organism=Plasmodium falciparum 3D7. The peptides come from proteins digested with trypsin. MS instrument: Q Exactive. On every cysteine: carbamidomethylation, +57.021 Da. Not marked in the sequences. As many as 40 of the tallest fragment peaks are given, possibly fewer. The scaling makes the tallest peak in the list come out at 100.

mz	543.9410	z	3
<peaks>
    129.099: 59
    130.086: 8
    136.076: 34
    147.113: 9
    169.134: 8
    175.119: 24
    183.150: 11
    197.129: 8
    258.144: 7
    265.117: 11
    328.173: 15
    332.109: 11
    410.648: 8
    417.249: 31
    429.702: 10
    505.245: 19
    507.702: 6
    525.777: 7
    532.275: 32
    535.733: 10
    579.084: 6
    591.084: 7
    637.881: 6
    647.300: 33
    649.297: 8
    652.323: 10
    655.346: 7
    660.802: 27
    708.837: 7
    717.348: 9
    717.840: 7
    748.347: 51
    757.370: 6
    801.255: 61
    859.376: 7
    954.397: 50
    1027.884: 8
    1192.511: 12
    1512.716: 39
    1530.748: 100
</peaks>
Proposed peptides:
1) VPLKNSDQTDDIER, near certain
Modifications: none | Calculated mass: 1628.8006 Da | Mass error: +0.4 ppm | Explained intensity: 54% | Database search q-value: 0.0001 | Protein's organism: Plasmodium falciparum | Precursor neutral mass: 1628.801 Da
Assigned peaks: 175.119 -> y(1), 417.249 -> y(3), 532.275 -> y(4), 647.300 -> y(5), 748.347 -> y(6), 1192.511 -> y(10), 660.802 -> y(11)^2+, 717.348 -> y(12)^2+, 1530.748 -> y(13), 197.129 -> b(2), 859.376 -> y(7)-NH3, 429.702 -> y(7)-H2O^2+, 708.837 -> y(12)-NH3^2+, 1512.716 -> y(13)-H2O, 757.370 -> y(13)-NH3^2+, 169.134 -> a(2), 332.109 -> internal-TDD, 655.346 -> internal-PLKNSD